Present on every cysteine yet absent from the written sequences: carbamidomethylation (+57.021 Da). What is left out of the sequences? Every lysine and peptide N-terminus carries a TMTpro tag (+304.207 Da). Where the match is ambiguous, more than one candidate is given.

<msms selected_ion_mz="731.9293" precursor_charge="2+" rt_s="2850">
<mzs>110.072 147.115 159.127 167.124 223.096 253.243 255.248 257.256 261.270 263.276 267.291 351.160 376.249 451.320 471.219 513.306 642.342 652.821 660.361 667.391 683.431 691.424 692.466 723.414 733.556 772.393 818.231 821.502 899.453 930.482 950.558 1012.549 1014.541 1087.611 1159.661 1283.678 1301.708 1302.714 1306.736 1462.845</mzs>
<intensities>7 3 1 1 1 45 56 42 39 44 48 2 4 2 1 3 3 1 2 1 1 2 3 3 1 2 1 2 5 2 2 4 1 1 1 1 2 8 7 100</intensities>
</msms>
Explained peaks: 451.32 = y1+, 692.47 = y3+, 821.50 = y4+, 950.56 = y5+, 1087.61 = y6+, 376.25 = b1+, 513.31 = b2+, 642.34 = b3+, 899.45 = b5+, 1012.55 = b6+, 723.41 = precursor-NH3++, 1462.85 = precursor+, 110.07 = Imm-H
Interpretation: AHEEQLK 90%
Theoretical neutral mass: 1461.8437 Da; Precursor error: +0.3 ppm; Share of listed intensity explained: 30%; Backbone bonds with an ion: 6 of 6; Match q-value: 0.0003; Observed mass: 1461.844 Da; Stretches of unproven order: none

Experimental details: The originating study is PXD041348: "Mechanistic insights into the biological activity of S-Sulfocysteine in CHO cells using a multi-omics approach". The biological material was derived from Cricetulus griseus. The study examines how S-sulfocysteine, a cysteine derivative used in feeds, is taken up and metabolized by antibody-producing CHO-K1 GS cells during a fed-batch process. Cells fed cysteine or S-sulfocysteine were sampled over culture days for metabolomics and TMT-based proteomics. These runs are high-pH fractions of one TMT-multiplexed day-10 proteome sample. Recorded for this sample: run type: fraction series; strain: CHO-K1 GS; material: cells; extract: tryptic peptides, high pH reversed-phase fraction; fraction: fraction 2. The peptides result from digestion with trypsin. Which instrument? timsTOF Pro.